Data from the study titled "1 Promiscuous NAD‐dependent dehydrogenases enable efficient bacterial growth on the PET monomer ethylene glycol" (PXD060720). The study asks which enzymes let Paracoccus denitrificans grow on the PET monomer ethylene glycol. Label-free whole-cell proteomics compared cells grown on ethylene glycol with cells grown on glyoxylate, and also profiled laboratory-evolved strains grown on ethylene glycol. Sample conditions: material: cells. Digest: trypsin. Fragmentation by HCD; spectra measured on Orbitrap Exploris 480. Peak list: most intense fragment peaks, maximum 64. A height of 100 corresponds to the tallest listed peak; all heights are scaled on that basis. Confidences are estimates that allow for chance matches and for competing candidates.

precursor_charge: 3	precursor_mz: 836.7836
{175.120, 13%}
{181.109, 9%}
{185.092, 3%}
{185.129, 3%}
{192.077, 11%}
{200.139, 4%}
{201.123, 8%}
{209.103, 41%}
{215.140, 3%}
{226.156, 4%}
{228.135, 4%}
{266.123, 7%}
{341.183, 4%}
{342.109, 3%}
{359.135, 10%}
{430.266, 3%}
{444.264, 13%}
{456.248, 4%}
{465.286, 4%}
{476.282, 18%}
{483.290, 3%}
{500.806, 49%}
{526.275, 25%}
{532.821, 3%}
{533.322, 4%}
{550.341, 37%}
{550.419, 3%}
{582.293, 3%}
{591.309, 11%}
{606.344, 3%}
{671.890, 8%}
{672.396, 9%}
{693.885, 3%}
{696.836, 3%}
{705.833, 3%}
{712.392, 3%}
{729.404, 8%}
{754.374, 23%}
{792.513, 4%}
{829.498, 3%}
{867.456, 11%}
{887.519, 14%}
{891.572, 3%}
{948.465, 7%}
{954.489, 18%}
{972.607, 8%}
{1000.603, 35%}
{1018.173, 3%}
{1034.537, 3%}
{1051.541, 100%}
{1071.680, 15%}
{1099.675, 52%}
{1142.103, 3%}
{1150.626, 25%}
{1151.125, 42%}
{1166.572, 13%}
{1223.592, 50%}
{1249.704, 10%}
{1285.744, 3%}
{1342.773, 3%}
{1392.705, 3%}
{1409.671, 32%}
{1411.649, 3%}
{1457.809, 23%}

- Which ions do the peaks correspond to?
  175.12,y1 +R
476.28,y4 +STL
591.31,y5 +D
754.37,y6 +Y
867.46,y7 +L
954.49,y8 +S
1051.54,y9 +P
526.28,y9++
1166.57,y10 +D
1223.59,y11 +G
1409.67,y12 +W
1150.63,y21++
209.10,b2 +AH
266.12,b3 +G
606.34,b6 +AIR
887.52,b9 +PAL
444.26,b9++
1000.60,b10 +L
500.81,b10++
1099.68,b11 +V
550.34,b11++
1285.74,b12 +W
1342.77,b13 +G
671.89,b13++
1457.81,b14 +D
729.40,b14++
1142.10,y21-NH3++
181.11,a2
972.61,a10
1071.68,a11
185.09,int PS
185.13,int AI
201.12,int SL
215.14,int TL
359.14,int WGD
672.40,b13++ isotope
1151.13,y21++ isotope

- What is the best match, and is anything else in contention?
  {"AHGAIRPALLVWGDPSLYDSTLR": "very strong"}

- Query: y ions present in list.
  y1, y4, y5, y6, y7, y8, y9, y10, y11, y12 and y21.